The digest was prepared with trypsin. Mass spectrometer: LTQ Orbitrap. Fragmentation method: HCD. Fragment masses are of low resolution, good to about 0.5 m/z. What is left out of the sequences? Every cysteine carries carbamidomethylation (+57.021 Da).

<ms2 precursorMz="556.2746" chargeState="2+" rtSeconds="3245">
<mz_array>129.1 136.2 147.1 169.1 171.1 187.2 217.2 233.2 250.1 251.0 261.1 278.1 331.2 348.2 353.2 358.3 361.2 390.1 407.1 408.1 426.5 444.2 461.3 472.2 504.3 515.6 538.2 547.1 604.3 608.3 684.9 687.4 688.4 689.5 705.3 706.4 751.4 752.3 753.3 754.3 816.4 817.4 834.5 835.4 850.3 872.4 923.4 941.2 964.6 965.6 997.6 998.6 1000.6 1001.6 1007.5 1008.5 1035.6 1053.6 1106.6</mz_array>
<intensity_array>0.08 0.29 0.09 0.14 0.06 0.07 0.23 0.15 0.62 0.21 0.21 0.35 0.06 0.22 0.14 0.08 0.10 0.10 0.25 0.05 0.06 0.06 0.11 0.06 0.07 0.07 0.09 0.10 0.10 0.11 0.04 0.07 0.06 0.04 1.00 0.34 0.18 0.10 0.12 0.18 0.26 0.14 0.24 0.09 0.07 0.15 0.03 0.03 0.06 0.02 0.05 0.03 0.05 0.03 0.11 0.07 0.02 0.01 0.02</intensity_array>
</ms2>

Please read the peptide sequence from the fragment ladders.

The neutral mass calculated from the precursor m/z 556.2746 and charge 2+ is 1110.535 Da.

The y series is read from the C-terminus and starts from water plus a proton (19.018):
y1 147.1: +128.1 = K/Q
y3 348.2: +201.1 = a gap, perhaps N + S
y4 461.3: +113.1 = L/I
y5 608.3: +147.0 = F
y6 705.3: +97.0 = P
y7 834.5: +129.2 = E
y8 997.6: +163.1 = Y
Taking the last y ion from MH+ leaves 113.9 = N

With a proton (1.007) as the starting point, the b ladder from the N-terminus reads:
b2 278.1: +277.1 = a gap, perhaps N + Y
b3 407.1: +129.0 = E
b4 504.3: +97.2 = P

That gives NYEPFL<gap 201.1>(K/Q); these steps do not settle the rest. Read L as L or I.

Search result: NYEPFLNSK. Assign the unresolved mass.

The gap of 201.1 is NS, calculated 201.075.
The whole peptide comes to 1110.535 Da, against 1110.535 measured.

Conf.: near certain, 99%
Peak assignments: 129.1 [y1-H2O], 136.2 [imm Y], 147.1 [y1], 217.2 [y2-NH3], 250.1 [a2], 261.1 [b2-NH3], 278.1 [b2], 331.2 [y3-NH3], 348.2 [y3], 353.2 [y6²⁺], 390.1 [b3-NH3], 407.1 [b3], 408.1 [b3 isotope], 444.2 [y4-NH3], 461.3 [y4], 504.3 [b4], 547.1 [p-H2O²⁺], 608.3 [y5], 687.4 [y6-H2O], 705.3 [y6], 706.4 [y6 isotope], 816.4 [y7-H2O], 834.5 [y7], 835.4 [y7 isotope], 850.3 [a7], 997.6 [y8], 998.6 [y8 isotope]